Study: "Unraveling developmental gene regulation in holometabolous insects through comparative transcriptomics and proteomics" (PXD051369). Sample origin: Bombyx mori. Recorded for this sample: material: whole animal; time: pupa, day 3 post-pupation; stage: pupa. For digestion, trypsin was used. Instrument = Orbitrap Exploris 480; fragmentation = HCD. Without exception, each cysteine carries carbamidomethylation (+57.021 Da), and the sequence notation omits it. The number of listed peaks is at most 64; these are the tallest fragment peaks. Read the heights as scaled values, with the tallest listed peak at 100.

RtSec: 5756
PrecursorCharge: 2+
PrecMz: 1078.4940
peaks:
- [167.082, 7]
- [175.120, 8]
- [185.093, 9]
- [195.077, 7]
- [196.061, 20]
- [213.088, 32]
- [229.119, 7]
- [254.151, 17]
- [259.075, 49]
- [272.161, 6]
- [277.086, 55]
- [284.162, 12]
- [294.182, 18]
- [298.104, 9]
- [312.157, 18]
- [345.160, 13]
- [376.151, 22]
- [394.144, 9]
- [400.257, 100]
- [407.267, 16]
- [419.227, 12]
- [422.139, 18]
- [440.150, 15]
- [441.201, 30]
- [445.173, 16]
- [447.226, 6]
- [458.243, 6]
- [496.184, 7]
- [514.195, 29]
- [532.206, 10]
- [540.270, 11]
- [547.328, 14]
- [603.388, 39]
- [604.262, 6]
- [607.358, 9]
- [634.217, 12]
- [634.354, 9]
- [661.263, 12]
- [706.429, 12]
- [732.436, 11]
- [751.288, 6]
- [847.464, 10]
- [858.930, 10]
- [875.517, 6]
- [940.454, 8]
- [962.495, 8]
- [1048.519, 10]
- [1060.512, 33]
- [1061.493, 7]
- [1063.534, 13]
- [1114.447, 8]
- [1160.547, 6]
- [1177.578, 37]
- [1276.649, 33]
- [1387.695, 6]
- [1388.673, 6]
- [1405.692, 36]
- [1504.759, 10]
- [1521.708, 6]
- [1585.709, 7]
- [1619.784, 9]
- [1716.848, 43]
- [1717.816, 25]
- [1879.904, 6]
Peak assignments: 294.182 = y(2), 407.267 = y(3), 603.388 = y(5), 732.436 = y(6), 847.464 = y(7), 962.495 = y(8), 1063.534 = y(9), 1177.578 = y(10), 1276.649 = y(11), 1405.692 = y(12), 1504.759 = y(13), 1619.784 = y(14), 1716.848 = y(15), 858.930 = y(15)++, 1879.904 = y(16), 940.454 = y(16)++, 277.086 = b(2), 440.150 = b(3), 1160.547 = y(10)-NH3, 1388.673 = y(12)-NH3, 213.088 = b(2)-CH4SO, 259.075 = b(2)-H2O, 376.151 = b(3)-CH4SO, 422.139 = b(3)-H2O, 634.217 = b(5)-H2O, 229.119 = VE internal, 312.157 = PDV internal, 441.201 = PDVE internal, 540.270 = PDVEV internal
Peptide: EM[Oxidation]YPDVEVNTDDEPVLFK (prob. 99%)
Calculated monoisotopic mass: 2154.9667 Da | Intensity explained: 55%